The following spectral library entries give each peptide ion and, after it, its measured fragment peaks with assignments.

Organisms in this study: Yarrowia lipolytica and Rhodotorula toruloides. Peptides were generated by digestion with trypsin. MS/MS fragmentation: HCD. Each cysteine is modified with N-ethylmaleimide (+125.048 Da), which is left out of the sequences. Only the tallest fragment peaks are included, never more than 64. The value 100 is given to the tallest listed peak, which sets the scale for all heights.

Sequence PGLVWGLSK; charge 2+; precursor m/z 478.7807
859.501|100 "y(8)+",
841.485|3 "y(8)-H2O+",
810.453|4 "b(8)+",
802.481|36 "y(7)+",
792.435|2 "b(8)-H2O+",
723.417|6 "b(7)+",
695.424|3 "a(7)+",
689.396|49 "y(6)+",
673.286|2,
671.378|2,
626.364|3,
610.333|8 "b(6)+",
590.329|55 "y(5)+",
572.322|2 "y(5)-H2O+",
553.309|2 "b(5)+",
525.322|2,
509.320|2,
469.775|4 "prec-H2O++",
456.257|3 "internal-GLVW",
444.224|2 "internal-WGLS",
404.249|23 "y(4)+",
367.233|15 "b(4)+",
357.193|2 "internal-WGL",
347.227|4 "y(3)+",
343.175|4 "internal-VWG",
339.237|16 "a(4)+",
270.181|1 "internal-GLV",
268.164|43 "b(3)+",
268.133|2,
262.174|2,
262.144|1,
244.108|1 "internal-WG",
240.169|4 "a(3)+",
234.144|22 "y(2)+",
230.150|1,
216.134|5 "y(2)-H2O+",
185.162|2,
178.330|2,
178.311|4,
166.312|1,
159.091|3 "imm. W",
155.080|46 "b(2)+",
153.306|1,
147.112|8 "y(1)+",
143.118|1,
130.085|5 "y(1)-NH3+",
130.064|1,
129.110|2,
129.101|8 "y(1)-H2O+",
127.085|9 "a(2)+",
124.889|1,
120.080|3
Estimated confidence: near certain, 99%